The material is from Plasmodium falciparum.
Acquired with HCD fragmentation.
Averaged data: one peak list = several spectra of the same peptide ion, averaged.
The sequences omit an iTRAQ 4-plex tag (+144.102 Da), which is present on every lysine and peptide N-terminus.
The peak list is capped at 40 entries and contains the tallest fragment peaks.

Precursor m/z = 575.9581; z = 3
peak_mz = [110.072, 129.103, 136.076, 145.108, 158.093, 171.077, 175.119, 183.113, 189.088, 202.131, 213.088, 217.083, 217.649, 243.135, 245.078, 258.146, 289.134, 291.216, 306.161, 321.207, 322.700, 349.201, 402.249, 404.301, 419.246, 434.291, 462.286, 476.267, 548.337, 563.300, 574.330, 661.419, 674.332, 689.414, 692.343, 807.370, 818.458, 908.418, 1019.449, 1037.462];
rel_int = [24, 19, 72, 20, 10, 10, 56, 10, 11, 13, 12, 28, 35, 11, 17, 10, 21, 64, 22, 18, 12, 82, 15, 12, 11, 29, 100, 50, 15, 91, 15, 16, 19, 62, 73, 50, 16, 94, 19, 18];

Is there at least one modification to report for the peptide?
None to report.

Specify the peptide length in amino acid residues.
Length: 14 residues.

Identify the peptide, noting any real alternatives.
GFINIETDESGLMR, almost certain, 99%

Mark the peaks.
- 462.286: b3
- 908.418: y8
- 563.300: y5
- 349.201: b2
- 692.343: y6
- 689.414: b5
- 175.119: y1
- 476.267: y4
- 807.370: y7
- 434.291: a3
- 217.083: TD internal
- 306.161: y2
- 289.134: y2-NH3
- 145.108: cleaved tag
- 1019.449: y9-H2O
- 674.332: y6-H2O
- 1037.462: y9
- 321.207: a2
- 245.078: DE internal
- 661.419: a5
- 818.458: b6
- 202.131: b1
- 243.135: IE internal
- 189.088: TD-CO internal
- 419.246: y3
- 158.093: y1-NH3
- 258.146: SGL internal

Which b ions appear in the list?
b1, b2, b3, b5 and b6.